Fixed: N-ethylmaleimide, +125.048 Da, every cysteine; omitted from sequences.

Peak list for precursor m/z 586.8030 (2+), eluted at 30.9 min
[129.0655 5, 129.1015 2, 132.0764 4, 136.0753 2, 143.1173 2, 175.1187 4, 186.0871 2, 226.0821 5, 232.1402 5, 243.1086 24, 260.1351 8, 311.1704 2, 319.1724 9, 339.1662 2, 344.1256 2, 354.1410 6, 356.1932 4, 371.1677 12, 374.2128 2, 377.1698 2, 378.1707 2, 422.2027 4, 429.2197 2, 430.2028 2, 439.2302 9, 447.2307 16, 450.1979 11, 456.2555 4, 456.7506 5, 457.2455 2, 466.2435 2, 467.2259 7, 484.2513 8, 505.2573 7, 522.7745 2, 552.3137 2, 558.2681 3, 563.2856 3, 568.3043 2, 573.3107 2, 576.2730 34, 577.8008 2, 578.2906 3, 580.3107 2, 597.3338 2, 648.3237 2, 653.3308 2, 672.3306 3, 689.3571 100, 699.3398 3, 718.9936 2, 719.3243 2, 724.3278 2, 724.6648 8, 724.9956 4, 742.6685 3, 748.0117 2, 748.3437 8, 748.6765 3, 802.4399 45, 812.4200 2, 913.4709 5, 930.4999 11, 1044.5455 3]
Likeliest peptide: GANQILEQSGR
Match probability: 99%
Precursor mass error: -2.6 ppm | Backbone bonds with an ion: 9 of 10 | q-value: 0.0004 | Residues the ladder does not order: G1-A2
Peak annotations: y1 (175.1187), y2 (232.1402), y3 (319.1724), y4 (447.2307), y5 (576.2730), y6 (689.3571), y7 (802.4399), y8 (930.4999), y9 (1044.5455), y9^2 (522.7745), b2 (129.0655), b3 (243.1086), b4 (371.1677), b5 (484.2513), b6 (597.3338), y4-H2O (429.2197), y4-NH3 (430.2028), y5-H2O (558.2681), y6-NH3 (672.3306), y8-NH3 (913.4709), y8-H2O^2 (456.7506), b3-NH3 (226.0821), b4-NH3 (354.1410), b5-H2O (466.2435), b5-NH3 (467.2259), b6-NH3 (580.3107), a5 (456.2555), p-H2O^2 (577.8008), p-NH3^2 (578.2906), internal AN (186.0871), internal NQI (356.1932)

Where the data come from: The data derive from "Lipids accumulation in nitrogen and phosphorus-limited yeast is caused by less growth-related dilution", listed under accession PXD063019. The study covers Yarrowia lipolytica and Rhodotorula toruloides. Recorded for this sample: strain: IFO0880; material: cells; method: label-free data-dependent acquisition, Orbitrap Fusion Lumos. Proteins were proteolysed with trypsin. Fragmentation | HCD.